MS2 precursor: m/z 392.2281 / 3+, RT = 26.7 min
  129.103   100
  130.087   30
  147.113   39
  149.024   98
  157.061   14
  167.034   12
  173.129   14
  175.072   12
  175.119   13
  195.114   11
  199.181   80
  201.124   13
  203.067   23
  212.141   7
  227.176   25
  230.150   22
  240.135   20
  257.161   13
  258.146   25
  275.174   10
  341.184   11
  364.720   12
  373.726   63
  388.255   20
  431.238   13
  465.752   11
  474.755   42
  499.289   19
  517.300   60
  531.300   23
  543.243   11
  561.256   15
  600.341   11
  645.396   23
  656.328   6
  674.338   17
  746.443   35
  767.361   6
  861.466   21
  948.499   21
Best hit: ILSDTKELQK
Assignment confidence: 99%
Monoisotopic mass: 1173.6605 Da; Share of listed intensity explained: 76%; Backbone bonds with an ion: 9 of 9; Source protein: Coiled-coil domain-containing protein 22 (CCDC22, O60826); Protein's organism: Homo sapiens
Annotation:
129.103,y1-H2O
130.087,y1-NH3
147.113,y1
173.129,internal LS-CO
175.072,internal SD-CO
199.181,a2
201.124,internal LS
203.067,internal SD
212.141,internal TK-H2O
227.176,b2
230.150,internal TK
257.161,y2-H2O
258.146,y2-NH3
275.174,y2
364.720,y6-H2O++
373.726,y6++
388.255,y3
431.238,y7++
465.752,y8-H2O++
474.755,y8++
499.289,y4-H2O
517.300,y4
531.300,y9++
645.396,y5
746.443,y6
861.466,y7
948.499,y8

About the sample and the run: Material from Homo sapiens was analysed. Digest: trypsin. Fragmentation = HCD.